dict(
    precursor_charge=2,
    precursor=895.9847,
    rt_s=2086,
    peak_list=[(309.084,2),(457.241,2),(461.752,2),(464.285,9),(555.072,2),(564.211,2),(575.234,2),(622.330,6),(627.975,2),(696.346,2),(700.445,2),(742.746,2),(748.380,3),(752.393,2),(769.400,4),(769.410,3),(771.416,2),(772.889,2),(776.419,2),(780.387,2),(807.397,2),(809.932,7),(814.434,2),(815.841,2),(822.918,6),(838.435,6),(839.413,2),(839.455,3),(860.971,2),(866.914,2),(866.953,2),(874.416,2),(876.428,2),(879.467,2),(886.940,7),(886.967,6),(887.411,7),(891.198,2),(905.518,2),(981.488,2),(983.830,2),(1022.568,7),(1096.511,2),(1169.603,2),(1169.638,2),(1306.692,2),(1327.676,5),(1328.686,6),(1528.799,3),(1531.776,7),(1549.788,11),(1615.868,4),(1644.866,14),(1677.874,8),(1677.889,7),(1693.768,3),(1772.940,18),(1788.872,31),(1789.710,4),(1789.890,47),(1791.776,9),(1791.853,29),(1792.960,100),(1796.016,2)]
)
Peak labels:
464.285  y4
622.330  b5
769.400  b6
780.387  y7-NH3
822.918  b14(2+)
839.455  y14(2+)
879.467  b7-H2O
886.967  parent-H2O(2+)
1022.568  y9
1169.638  y10
1306.692  y11
1327.676  b11
1328.686  b11+i
1531.776  b13
1549.788  y13
1644.866  b14
1677.874  y14
Top hit: IKNEHFKPAFDFGLK - 99%
Mods: none
Calculated mass: 1789.9515 Da
Bonds covered: 8 of 14
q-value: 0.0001
Neutral mass: 1789.955 Da

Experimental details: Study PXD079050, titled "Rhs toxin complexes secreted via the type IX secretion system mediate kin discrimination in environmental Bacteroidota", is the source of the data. Sampled organism(s): Chryseobacterium nematophagum. Conditions of this sample: material: culture supernatant (secreted proteins); time: overnight culture; extract: TCA precipitation. Digest: trypsin. MS/MS acquired on timsTOF HT.